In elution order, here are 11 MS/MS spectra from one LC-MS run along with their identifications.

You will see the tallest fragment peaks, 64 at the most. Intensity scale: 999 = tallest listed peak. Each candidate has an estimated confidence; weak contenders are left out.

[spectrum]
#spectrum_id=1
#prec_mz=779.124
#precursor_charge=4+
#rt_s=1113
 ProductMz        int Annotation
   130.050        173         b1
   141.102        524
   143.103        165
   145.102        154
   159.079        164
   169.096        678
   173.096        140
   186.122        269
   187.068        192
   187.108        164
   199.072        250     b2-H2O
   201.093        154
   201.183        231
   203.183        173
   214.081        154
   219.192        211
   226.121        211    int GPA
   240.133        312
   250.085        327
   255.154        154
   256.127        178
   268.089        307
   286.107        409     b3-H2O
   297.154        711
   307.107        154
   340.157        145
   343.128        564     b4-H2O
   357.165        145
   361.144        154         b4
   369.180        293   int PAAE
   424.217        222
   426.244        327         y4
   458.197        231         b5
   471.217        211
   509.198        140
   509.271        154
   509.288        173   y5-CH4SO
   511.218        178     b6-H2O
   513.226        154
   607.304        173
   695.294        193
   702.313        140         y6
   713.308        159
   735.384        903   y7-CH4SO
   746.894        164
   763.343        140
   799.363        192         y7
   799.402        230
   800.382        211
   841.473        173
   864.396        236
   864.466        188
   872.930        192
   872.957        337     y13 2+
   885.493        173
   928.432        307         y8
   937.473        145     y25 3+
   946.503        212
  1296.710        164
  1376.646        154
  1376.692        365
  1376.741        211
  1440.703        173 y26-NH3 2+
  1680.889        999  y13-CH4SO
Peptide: (+42.01)-SSSGPAAEGEGTPAQPASEK(+304.21)EPEM(+15.99)PGPR [high, 90%]
Modifications: acetylation on the N-terminus, an iTRAQ 8-plex tag on K20 and oxidation on M24
Formula: C122[13C]7H205N36[15N]O50S
Intensity explained: 38%
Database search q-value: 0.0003
Order taken from the database: A6-Q15, P16-K20, E23-M24, P25-R28

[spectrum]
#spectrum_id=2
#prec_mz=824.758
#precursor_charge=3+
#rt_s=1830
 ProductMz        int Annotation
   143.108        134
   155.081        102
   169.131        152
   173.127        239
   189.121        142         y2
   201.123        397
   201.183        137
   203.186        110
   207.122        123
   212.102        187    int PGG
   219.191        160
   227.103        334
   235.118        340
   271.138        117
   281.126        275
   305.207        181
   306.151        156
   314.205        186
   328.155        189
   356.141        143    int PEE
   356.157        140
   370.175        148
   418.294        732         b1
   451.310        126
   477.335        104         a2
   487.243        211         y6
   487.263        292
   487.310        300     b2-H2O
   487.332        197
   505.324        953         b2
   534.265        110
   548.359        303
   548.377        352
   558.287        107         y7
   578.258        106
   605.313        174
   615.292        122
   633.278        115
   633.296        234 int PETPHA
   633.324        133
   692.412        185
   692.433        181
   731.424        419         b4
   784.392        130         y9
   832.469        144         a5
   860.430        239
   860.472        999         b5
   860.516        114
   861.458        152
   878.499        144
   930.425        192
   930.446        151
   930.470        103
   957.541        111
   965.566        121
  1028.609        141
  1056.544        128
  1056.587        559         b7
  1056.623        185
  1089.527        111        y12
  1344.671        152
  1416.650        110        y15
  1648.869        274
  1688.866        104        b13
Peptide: (+304.21)-LSPEEPVPETPHAPEAPGGSAV [high, 90%]
Modifications: an iTRAQ 8-plex tag on the N-terminus
Formula: C102[13C]7H170N27[15N]O37
Intensity explained: 41%
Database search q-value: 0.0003
Order taken from the database: P3-E4, P6-V7, P8-T10, P11-A13, P14-E15, P17-S20, A21-V22

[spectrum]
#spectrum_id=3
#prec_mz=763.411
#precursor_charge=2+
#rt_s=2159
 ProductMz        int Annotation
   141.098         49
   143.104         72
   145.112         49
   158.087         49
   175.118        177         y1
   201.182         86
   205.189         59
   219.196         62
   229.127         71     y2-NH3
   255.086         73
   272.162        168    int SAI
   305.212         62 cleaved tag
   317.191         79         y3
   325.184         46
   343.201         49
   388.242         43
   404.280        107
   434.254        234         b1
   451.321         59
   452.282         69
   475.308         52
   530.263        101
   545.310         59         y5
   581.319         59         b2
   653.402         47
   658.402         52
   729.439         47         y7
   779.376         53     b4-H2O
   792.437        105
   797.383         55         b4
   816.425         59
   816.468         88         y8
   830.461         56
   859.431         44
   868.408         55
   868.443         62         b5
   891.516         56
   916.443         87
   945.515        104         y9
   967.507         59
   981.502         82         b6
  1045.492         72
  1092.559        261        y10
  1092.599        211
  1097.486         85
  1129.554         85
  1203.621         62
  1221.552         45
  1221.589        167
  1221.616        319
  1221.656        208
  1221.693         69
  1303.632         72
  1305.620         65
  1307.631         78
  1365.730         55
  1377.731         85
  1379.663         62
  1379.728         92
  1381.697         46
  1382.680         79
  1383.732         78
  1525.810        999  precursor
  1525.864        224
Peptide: (+304.21)-EFESAIVEAAR [very high, 99%]
Modifications: an iTRAQ 8-plex tag on the N-terminus
Formula: C60[13C]7H108N17[15N]O22
Intensity explained: 41%
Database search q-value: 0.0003
Order taken from the database: V7-E8

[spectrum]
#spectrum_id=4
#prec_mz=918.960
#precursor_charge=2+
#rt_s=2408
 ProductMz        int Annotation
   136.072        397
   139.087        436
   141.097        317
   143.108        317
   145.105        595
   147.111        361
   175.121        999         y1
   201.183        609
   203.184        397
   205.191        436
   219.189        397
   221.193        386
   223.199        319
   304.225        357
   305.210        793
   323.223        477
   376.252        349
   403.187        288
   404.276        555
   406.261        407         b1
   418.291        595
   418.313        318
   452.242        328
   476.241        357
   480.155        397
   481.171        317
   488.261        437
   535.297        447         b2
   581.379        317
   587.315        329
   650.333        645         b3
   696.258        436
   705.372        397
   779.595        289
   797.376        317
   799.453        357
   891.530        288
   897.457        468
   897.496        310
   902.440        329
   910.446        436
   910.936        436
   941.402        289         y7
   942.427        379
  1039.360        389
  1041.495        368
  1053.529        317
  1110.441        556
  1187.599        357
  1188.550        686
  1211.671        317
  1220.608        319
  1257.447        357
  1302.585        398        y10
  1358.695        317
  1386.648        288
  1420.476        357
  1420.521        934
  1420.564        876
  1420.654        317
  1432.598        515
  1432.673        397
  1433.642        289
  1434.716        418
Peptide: (+304.21)-TEDFVSC(+57.02)IENYR [high, 90%]
Modifications: an iTRAQ 8-plex tag on the N-terminus and carbamidomethylation on C7
Formula: C72[13C]7H121N20[15N]O27S
Intensity explained: 12%
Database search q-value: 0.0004
Order taken from the database: F4-V5, S6-Y11

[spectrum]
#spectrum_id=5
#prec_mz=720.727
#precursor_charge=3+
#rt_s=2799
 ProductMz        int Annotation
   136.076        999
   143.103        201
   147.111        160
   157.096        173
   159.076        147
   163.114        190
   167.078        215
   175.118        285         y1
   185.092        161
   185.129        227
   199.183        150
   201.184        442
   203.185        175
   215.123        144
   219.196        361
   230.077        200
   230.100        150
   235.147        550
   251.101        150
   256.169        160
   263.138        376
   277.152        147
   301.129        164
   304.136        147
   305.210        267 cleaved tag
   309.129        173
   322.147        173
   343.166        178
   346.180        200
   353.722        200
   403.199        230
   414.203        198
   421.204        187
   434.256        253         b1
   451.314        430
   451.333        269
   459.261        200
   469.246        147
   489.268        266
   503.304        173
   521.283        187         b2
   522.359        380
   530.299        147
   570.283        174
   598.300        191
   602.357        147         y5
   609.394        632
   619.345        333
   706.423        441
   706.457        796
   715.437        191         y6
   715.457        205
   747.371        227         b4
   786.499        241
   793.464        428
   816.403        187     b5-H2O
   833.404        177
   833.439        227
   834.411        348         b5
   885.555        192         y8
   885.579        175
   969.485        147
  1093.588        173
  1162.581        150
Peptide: (+304.21)-ESPESPC(+57.02)ALVALQSVLR [high, 90%]
Modifications: an iTRAQ 8-plex tag on the N-terminus and carbamidomethylation on C7
Formula: C86[13C]7H158N25[15N]O30S
Intensity explained: 14%
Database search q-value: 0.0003
Order taken from the database: P3-E4, P6-L9, V10-A11, Q13-L16

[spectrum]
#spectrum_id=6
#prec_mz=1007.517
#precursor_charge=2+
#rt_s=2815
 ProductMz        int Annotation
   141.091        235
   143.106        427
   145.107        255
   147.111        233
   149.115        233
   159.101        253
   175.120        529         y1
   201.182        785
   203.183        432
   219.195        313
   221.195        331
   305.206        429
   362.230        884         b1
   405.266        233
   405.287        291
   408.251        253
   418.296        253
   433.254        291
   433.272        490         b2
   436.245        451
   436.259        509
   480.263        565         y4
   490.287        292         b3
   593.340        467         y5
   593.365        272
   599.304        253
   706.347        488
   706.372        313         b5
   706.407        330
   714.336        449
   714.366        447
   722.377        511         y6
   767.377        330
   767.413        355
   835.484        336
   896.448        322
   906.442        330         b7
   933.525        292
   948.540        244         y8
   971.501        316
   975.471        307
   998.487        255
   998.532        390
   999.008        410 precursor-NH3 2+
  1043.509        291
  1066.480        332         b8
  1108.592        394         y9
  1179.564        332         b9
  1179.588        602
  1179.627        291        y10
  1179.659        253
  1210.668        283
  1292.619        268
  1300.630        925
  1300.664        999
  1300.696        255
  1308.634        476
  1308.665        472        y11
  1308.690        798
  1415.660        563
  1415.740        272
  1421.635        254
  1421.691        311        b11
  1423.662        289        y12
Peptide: (+304.21)-GAGTDEAC(+57.02)LIEIFASR [very high, 99%]
Modifications: an iTRAQ 8-plex tag on the N-terminus and carbamidomethylation on C8
Formula: C79[13C]7H140N23[15N]O29S
Intensity explained: 30%
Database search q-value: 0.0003
Order taken from the database: F13-S15

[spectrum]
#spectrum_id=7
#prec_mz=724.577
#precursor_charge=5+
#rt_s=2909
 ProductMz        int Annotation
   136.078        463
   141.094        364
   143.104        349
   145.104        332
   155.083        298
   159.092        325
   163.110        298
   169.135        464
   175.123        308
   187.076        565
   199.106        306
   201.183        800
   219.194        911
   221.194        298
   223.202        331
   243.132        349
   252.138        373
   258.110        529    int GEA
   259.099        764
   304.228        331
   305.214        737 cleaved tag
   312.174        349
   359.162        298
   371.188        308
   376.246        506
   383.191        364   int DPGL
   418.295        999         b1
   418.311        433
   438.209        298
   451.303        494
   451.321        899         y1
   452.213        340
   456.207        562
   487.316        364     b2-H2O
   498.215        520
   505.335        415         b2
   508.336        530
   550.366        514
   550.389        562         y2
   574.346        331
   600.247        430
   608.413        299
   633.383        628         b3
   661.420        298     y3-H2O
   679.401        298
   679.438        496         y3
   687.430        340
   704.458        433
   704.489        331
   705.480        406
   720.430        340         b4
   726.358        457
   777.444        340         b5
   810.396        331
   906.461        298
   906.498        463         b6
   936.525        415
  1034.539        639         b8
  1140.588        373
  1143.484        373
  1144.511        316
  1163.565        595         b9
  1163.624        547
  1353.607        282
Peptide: (+304.21)-LSQSGEAGEPTAADPGLDDLDAALNNLEVK(+304.21) [high, 90%]
Modifications: an iTRAQ 8-plex tag on the N-terminus and an iTRAQ 8-plex tag on K30
Formula: C140[13C]14H252N40[15N]2O57
Intensity explained: 31%
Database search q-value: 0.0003
Order taken from the database: A7-G8, P10-L27

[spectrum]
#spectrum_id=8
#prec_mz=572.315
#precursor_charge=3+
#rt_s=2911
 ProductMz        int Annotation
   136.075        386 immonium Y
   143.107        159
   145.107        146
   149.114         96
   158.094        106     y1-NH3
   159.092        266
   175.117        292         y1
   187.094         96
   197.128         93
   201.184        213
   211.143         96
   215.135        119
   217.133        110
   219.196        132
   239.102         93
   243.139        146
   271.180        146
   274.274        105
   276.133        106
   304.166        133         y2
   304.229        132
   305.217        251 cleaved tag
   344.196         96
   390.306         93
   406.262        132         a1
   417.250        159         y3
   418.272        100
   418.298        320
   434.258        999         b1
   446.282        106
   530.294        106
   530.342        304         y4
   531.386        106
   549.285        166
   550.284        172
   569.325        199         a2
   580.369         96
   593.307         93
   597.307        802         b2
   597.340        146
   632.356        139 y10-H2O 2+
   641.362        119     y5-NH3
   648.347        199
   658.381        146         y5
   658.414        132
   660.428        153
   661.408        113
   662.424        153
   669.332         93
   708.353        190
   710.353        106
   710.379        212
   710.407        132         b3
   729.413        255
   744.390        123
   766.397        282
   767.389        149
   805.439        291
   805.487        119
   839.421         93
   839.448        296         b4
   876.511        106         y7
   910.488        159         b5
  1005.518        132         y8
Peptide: (+304.21)-EYLEAFQLLER [very high, 99%]
Modifications: an iTRAQ 8-plex tag on the N-terminus
Formula: C72[13C]7H123N18[15N]O23
Intensity explained: 43%
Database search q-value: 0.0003
Order taken from the database: none

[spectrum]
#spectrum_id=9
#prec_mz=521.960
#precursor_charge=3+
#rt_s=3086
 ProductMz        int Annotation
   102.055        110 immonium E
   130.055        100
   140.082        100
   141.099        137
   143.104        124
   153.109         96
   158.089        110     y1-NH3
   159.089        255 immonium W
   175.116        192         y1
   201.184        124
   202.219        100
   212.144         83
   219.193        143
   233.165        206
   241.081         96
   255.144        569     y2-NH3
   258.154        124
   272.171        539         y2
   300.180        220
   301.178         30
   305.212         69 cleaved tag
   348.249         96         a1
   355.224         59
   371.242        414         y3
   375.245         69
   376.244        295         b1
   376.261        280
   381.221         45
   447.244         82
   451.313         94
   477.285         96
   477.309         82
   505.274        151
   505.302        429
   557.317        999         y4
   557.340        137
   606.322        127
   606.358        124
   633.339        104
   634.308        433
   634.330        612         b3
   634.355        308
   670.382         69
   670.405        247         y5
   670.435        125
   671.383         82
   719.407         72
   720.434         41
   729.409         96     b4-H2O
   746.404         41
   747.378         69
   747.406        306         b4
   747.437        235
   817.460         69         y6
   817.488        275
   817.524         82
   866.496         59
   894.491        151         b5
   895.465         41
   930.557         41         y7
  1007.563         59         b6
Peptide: (+304.21)-AEELFLWVPR [very high, 99%]
Modifications: an iTRAQ 8-plex tag on the N-terminus
Formula: C68[13C]7H114N17[15N]O18
Intensity explained: 49%
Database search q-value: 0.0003
Order taken from the database: none

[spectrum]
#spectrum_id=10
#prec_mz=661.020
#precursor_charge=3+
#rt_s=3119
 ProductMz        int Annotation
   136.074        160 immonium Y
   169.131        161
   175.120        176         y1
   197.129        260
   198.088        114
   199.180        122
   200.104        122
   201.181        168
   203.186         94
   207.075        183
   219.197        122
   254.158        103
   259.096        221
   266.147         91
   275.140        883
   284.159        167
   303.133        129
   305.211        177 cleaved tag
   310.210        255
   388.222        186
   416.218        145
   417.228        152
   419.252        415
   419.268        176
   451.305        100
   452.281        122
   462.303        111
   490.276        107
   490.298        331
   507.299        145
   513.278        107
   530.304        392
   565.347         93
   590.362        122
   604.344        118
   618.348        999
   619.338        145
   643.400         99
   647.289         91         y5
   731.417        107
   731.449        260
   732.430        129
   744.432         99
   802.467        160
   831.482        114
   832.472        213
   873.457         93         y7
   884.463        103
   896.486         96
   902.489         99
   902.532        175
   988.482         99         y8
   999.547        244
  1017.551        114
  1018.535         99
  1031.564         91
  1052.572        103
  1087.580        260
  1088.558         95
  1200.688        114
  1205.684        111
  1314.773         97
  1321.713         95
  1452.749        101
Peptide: (+304.21)-GLELYLDLLSQPC(+57.02)R [high, 90%]
Modifications: an iTRAQ 8-plex tag on the N-terminus and carbamidomethylation on C13
Formula: C81[13C]7H145N22[15N]O26S
Intensity explained: 7%
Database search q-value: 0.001
Order taken from the database: G1-L6, S10-C13

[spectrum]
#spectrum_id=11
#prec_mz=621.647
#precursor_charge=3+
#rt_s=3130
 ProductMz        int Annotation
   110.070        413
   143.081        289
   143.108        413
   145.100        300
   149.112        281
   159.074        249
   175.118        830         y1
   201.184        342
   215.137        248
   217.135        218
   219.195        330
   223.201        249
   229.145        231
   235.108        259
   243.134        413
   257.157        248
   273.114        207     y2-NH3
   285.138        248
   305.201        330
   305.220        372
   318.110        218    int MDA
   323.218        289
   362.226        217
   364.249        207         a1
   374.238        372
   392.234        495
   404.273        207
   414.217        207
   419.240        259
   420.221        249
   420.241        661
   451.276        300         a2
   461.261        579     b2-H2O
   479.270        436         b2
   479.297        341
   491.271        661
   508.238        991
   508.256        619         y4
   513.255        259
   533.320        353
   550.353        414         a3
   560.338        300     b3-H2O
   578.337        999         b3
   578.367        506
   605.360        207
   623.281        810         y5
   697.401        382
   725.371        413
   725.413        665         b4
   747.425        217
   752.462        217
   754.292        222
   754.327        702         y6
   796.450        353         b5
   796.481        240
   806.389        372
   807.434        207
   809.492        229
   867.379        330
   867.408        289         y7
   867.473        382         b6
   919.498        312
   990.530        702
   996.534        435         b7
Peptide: (+304.21)-SSVFAAEIMDAFDR [very high, 99%]
Modifications: an iTRAQ 8-plex tag on the N-terminus
Formula: C75[13C]7H127N20[15N]O26S
Intensity explained: 36%
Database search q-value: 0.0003
Order taken from the database: S1-S2, A11-D13

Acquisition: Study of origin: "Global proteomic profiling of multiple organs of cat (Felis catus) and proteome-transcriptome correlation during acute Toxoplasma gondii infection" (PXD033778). The sample comes from Felis catus. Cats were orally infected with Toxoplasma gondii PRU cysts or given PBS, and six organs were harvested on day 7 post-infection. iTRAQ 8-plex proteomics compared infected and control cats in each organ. Experimental condition: time: 7 days post-infection. The proteins were cleaved with trypsin. Spectrometer: TripleTOF 5600.